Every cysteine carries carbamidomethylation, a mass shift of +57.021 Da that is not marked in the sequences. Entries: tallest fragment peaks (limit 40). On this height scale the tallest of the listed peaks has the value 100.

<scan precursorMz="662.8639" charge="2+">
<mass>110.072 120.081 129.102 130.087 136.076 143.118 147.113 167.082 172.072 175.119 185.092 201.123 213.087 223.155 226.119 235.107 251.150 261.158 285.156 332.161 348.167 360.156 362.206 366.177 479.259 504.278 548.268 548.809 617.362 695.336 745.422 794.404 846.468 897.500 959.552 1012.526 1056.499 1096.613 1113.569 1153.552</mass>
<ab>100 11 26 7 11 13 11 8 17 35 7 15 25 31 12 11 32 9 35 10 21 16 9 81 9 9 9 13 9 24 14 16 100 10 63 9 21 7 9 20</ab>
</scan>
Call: DLHITQLSLER, 99%
PTMs: none
Calculated monoisotopic mass: 1323.7147 Da
Intensity explained: 60%
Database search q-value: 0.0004
Neutral mass: 1323.713 Da
Order not shown by the fragments: D1-L2, S8-E10
Ions assigned: y1 175.119 | y4 504.278 | y5 617.362 | y6 745.422 | y7 846.468 | y8 959.552 | y9 1096.613 | y9^2+ 548.809 | b3 366.177 | b4 479.259 | b3-H2O 348.167 | a2 201.123 | int(LH-CO) 223.155 | int(LH) 251.150 | imm. H 110.072

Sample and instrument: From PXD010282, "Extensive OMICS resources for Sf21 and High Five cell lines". The study's record names Spodoptera frugiperda and Trichoplusia ni. Digestion: trypsin. Multiply charged fragments may be listed at their singly charged m/z, since the data were charge-deconvoluted.